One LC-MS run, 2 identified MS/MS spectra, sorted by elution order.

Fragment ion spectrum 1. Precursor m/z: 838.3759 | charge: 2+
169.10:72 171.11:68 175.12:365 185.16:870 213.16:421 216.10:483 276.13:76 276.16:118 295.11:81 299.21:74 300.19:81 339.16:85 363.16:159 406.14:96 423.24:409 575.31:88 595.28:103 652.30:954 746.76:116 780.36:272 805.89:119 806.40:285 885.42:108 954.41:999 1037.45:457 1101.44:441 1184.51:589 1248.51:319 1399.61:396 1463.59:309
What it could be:
1. VISQFM[Oxidation]C[Propionamide]QGGDFTR, 0.90
Formula: C71H110N20O23S2
Intensity explained: 79%
Backbone bonds with an ion: 11 of 13
Fragment ions:
169.10 72 n/a
171.11 68 n/a
175.12 365 y1
185.16 870 a2
213.16 421 b2
216.10 483 int. SQ
276.13 76 int. QF
276.16 118 y2
295.11 81 int. FM[Oxidation]
299.21 74 n/a
300.19 81 b3
339.16 85 n/a
363.16 159 int. SQF
406.14 96 n/a
423.24 409 y3
575.31 88 b5
595.28 103 y5
652.30 954 y6
746.76 116 n/a
780.36 272 y7
805.89 119 n/a
806.40 285 n/a
885.42 108 n/a
954.41 999 y8
1037.45 457 n/a
1101.44 441 y9
1184.51 589 y10-CH4SO
1248.51 319 y10
1399.61 396 n/a
1463.59 309 y12

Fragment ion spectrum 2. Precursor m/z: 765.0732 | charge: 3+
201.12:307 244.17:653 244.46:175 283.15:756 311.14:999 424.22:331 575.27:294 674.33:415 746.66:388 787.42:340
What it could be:
1. YFILPDSLNLDTLLVDDTPK isolated at M+1, 0.90
Formula: C106H166N22O34
Intensity explained: 88%
Backbone bonds with an ion: 6 of 19
Fragment ions:
201.12 307 int. SL
244.17 653 y2
244.46 175 n/a
283.15 756 a2
311.14 999 b2
424.22 331 b3
575.27 294 y5
674.33 415 y6
746.66 388 n/a
787.42 340 y7

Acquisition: Shipboard incubation experiments with natural coastal Antarctic phytoplankton communities tested whether zinc, iron and vitamin B12 limit growth. Seawater was amended with iron, zinc, B12, combinations, or the iron chelator desferrioxamine B, and the biomass was analysed by metaproteomics to detect zinc and iron stress proteins. The sample: organism: marine phytoplankton community (marine metagenome); material: seawater particulate biomass on GFF filter; setting: coastal Antarctic surface ocean, shipboard incubation. The digest was prepared with trypsin. Spectra were acquired on Orbitrap Fusion.